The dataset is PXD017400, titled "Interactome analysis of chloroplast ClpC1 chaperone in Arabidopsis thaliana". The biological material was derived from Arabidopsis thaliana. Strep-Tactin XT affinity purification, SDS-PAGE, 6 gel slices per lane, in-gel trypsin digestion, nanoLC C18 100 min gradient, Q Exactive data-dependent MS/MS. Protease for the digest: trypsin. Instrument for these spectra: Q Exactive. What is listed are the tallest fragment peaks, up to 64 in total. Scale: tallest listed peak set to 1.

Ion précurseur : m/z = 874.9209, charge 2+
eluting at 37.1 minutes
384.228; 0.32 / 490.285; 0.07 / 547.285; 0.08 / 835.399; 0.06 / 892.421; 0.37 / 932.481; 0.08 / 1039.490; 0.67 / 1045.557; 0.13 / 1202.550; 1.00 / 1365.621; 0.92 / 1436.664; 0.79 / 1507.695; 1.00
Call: none found
Neutral mass: 1747.827 Da